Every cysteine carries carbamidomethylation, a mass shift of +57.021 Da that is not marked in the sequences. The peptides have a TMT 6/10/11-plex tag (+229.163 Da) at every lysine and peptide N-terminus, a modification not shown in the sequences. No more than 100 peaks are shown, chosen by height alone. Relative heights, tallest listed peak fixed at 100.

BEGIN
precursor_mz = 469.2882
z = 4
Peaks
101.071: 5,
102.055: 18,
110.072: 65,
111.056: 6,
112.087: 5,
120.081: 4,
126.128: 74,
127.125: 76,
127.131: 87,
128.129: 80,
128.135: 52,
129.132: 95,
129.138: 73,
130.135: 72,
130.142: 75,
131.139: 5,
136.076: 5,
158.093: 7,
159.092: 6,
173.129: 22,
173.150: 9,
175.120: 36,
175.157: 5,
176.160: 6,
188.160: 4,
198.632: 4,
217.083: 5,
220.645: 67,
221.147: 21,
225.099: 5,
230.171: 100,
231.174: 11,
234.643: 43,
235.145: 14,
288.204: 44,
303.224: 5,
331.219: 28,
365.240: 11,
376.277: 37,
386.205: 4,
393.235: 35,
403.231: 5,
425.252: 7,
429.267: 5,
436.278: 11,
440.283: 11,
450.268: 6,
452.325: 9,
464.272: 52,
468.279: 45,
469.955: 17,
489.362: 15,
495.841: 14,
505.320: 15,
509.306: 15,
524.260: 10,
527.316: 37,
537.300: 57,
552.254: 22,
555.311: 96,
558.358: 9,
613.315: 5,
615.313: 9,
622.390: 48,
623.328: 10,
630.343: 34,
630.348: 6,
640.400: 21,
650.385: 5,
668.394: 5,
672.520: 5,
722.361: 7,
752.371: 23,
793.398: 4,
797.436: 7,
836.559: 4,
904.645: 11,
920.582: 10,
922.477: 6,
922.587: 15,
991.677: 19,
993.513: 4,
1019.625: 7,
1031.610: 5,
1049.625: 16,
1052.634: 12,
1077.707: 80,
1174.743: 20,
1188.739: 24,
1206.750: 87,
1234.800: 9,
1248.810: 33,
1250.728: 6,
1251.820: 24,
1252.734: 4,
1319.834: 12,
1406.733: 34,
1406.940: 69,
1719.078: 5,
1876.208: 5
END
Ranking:
  THSIESSGKLK: 99%
Chemical formula: C74[13C]12H147N18[15N]3O24 | Explained intensity: 60% | Bonds covered: 9 of 10 | Species: Homo sapiens
Peak assignments:
ion	m/z
whole tag	230.171
b3+	555.311
reporter ion	129.132
reporter ion	127.131
y7+	1206.750
y6+	1077.707
reporter ion	128.129
reporter ion	127.125
reporter ion	130.142
reporter ion	126.128
reporter ion	129.138
reporter ion	130.135
imm(H)	110.072
b3-H2O+	537.300
reporter ion	128.135
b2++	234.643
a3+	527.316
y1+	376.277
b1+	331.219
y7-H2O+	1188.739
a4+	640.400
imm(E)	102.055
y2+	489.362
b2++ M+1	235.145
y5++	495.841
y8+	1319.834
a2+	440.283
whole tag M+1	231.174
y4++	452.325
b5+	797.436
b2-H2O+	450.268
reporter ion	131.139
a1+	303.224
b4-H2O+	650.385
b4+	668.394

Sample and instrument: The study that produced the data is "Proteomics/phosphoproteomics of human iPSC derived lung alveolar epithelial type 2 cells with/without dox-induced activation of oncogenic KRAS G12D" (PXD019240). Species sampled: Homo sapiens. Sample conditions: strain: iPSC line with NKX2-1 GFP and SFTPC tdTomato reporters; material: iPSC-derived alveolar epithelial type 2 cells; genotype: doxycycline-inducible KRAS G12D in AAVS1; extract: whole proteome; tmt mix: doxycycline vs vehicle. The peptides result from digestion with trypsin. The instrument in this experiment was Q Exactive HF-X. Multiply charged fragments may be listed at their singly charged m/z, since the data were charge-deconvoluted.